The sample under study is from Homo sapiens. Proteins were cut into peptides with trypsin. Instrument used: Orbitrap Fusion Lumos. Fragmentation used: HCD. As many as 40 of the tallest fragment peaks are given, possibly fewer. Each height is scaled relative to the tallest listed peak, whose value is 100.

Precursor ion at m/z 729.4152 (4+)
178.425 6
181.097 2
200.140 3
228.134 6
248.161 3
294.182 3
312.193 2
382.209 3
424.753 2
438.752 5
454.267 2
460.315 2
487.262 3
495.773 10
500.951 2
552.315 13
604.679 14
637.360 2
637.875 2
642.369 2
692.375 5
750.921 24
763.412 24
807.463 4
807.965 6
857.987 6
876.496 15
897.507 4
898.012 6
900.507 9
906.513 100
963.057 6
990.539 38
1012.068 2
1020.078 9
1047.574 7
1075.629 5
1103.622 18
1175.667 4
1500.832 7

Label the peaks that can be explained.
906.513 (y16^2+); 990.539 (b9); 750.921 (y13^2+); 763.412 (b7); 1103.622 (b10); 876.496 (b8); 604.679 (y16^3+); 552.315 (b10^2+); 495.773 (b9^2+); 900.507 (y8); 1020.078 (y18^2+); 1500.832 (y13); 1047.574 (y9); 857.987 (y15^2+); 963.057 (y17^2+); 898.012 (y16-18^2+ isotope); 228.134 (int LN); 807.965 (y14^2+ isotope); 692.375 (b6); 438.752 (b8^2+); 1075.629 (a10); 897.507 (y16-18^2+); 807.463 (y14^2+); 1175.667 (y10); 382.209 (b7^2+); 294.182 (int LPT-18); 200.140 (int LN-28); 248.161 (y2); 487.262 (b9-17^2+); 637.875 (y11^2+); 460.315 (y4); 500.951 (y13^3+); 454.267 (int PEVK); 637.360 (int PTLPEV); 642.369 (y17^3+); 312.193 (int LPT)

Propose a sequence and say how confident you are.
1. LRTSSFALNLPTLPEVKFPEVDVLTK [near certain, 99%]

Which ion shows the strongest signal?
Ion y16^2+ is the peak at m/z 906.513: the last 16 residues (PTLPEVKFPEVDVLTK), charge 2+.